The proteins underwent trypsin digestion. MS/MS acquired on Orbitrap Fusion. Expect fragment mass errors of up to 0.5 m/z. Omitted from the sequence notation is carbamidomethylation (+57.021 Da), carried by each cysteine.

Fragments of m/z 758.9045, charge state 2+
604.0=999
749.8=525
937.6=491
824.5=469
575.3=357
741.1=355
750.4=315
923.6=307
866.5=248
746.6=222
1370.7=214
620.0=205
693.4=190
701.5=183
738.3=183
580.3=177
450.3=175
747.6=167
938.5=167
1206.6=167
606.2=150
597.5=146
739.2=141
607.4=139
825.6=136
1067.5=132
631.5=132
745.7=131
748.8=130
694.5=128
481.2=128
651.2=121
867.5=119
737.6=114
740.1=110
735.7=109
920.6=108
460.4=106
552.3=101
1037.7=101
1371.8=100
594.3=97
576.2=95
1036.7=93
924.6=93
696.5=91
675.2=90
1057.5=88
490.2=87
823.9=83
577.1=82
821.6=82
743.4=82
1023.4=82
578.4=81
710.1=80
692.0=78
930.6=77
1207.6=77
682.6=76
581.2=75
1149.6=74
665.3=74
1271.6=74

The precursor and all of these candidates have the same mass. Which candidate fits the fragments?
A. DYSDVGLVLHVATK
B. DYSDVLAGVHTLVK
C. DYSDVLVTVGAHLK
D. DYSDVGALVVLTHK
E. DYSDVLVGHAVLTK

Candidate B. Matching the b and y ions to the spectrum gives 9 for A, 17 for B, 10 for C, 12 for D and 13 for E.

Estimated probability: 0.99
Matched peaks: parent-H2O^2 at 749.8, y9 at 937.6, y8 at 824.5, b13 at 1370.7, y12^2 at 620.0, b6 at 693.4, y13^2 at 701.5, b5 at 580.3, y9 13C at 938.5, y5 at 597.5, y8 13C at 825.6, b4 at 481.2, b9 or y9-NH3 at 920.6, y4 at 460.4, a5 at 552.3, b13 13C at 1371.8, y10 at 1036.7, y6 at 696.5, b10 at 1057.5, b5 13C at 581.2, a6 at 665.3, b12 at 1271.6